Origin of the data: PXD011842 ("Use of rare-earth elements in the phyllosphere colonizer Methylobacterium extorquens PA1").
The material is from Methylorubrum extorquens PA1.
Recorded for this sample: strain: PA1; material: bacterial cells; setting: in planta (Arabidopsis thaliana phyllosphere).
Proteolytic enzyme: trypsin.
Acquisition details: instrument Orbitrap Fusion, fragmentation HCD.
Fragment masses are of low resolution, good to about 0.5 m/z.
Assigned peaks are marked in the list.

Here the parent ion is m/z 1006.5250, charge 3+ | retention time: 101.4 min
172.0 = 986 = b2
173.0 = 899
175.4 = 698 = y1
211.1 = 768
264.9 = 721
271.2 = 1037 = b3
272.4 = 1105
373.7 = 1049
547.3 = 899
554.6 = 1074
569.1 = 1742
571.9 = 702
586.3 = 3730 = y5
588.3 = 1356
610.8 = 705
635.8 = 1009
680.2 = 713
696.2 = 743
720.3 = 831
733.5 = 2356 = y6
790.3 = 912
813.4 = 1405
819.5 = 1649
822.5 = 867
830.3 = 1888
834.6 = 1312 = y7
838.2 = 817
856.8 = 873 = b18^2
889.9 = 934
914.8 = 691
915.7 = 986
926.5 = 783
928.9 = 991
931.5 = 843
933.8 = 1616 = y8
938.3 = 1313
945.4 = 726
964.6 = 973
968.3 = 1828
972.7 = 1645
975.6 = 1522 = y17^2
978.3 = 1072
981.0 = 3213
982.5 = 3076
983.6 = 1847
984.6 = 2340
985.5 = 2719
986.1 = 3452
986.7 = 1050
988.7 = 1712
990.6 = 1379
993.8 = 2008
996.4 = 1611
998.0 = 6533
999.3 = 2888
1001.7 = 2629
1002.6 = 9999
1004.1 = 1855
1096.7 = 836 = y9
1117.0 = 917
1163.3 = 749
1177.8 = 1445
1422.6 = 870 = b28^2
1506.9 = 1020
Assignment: GNVVGPDSGALTTIVSQDPIYVTFPVSQR (90%)
Calculated monoisotopic mass: 3016.5506 Da | Order taken from the database: G1-N2, V4-T12, T13-D18, P19-I20, P25-Q28